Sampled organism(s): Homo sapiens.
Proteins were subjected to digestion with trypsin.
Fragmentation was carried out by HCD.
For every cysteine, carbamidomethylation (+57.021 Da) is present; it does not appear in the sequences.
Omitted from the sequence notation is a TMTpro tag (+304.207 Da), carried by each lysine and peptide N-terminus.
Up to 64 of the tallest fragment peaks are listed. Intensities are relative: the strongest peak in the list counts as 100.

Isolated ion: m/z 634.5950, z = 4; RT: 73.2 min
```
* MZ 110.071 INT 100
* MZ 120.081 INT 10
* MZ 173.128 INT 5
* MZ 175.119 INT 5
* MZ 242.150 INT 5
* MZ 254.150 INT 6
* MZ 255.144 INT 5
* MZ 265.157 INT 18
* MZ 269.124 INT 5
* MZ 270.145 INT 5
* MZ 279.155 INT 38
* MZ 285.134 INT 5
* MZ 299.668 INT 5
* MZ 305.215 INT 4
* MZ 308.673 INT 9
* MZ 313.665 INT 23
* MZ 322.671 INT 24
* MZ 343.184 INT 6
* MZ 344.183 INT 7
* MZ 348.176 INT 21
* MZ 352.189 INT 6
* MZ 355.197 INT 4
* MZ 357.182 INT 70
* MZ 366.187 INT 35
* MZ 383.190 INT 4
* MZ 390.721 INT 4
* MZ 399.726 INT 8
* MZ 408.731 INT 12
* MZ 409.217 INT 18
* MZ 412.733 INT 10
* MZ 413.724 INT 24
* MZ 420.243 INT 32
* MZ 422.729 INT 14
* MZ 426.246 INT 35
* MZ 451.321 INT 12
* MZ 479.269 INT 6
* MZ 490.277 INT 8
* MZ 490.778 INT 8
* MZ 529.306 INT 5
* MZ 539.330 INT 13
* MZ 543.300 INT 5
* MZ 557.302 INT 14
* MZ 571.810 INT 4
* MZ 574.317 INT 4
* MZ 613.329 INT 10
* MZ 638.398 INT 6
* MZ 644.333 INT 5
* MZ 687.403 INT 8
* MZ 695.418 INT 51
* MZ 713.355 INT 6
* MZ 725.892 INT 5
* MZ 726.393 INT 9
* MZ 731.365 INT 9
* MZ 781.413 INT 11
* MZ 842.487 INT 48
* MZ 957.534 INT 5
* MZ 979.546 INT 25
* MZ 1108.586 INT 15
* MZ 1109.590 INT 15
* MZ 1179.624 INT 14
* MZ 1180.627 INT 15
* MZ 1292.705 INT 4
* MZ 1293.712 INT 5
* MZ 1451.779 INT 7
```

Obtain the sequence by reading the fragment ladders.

The 4+ precursor at m/z 634.5950 corresponds to a neutral mass of 2534.351 Da.

y-ion series, C-terminus onward, starting at 19.018 (water plus a proton):
y1 175.119: +156.101 = R
y(n) 426.246: +251.127 = an unassigned stretch
y(n) 539.330: +113.084 = L/I
y(n) 638.398: +99.068 = V
y(n) 695.418: +57.020 = G
y(n) 842.487: +147.069 = F
y(n) 979.546: +137.059 = H
y(n) 1108.586: +129.040 = E
y(n) 1179.624: +71.038 = A
y(n) 1292.705: +113.081 = L/I
What remains between the final y ion and the whole peptide (MH+)? 1242.65 = an unassigned stretch

The b-ion series, read from the N-terminus, with a start of 1.007 (one proton):
b1 420.243: +419.236 = D with the terminal +304.21
b2 557.302: +137.059 = H
b3 644.333: +87.031 = S
b4 731.365: +87.032 = S
b6 957.534: +226.169 = tentatively L/I + L/I

The complement of y 1292.705 lies 286.13 from b 957.534: an unassigned stretch

Putting the steps together: DHSS{226.169}{286.13}LAEHFGVL{251.127}R. This is not a full sequence. L stands for leucine or isoleucine, which have the same mass.

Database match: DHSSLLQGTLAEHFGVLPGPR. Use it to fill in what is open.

226.169: LL, 226.168 by calculation
286.13: QGT, 286.128 by calculation
251.127: PGP, 251.127 by calculation
Whole peptide: calculated 2534.357 Da, measured 2534.351.

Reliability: secure, 99%
Interpreted peaks: imm(H) at 110.071, b4-H2O++ at 357.182, y7 at 695.418, y8 at 842.487, b2++ at 279.155, b4++ at 366.187, y4 at 426.246, b1 at 420.243, y9 at 979.546, b3++ at 322.671, b5-H2O++ at 413.724, b3-H2O++ at 313.665, y4-NH3 at 409.217, y11 isotope at 1180.627, y10 isotope at 1109.590, y10 at 1108.586, b5++ at 422.729, y11 at 1179.624, b2 at 557.302, y5 at 539.330, y15-NH3++ at 781.413, b9-H2O++ at 613.329, imm(F) at 120.081, b4 at 731.365, y14++ isotope at 726.393, y9++ isotope at 490.778, y9++ at 490.277, b4-H2O at 713.355, b6++ at 479.269, y6 at 638.398, b2-H2O++ at 270.145, b7++ at 543.300, a2 at 529.306, b6 at 957.534, y1 at 175.119, y14++ at 725.892, y12 isotope at 1293.712, b3 at 644.333, y2-NH3 at 255.144, int HF at 285.134, int LQ at 242.150, b8++ at 571.810, y12 at 1292.705, cleaved tag at 305.215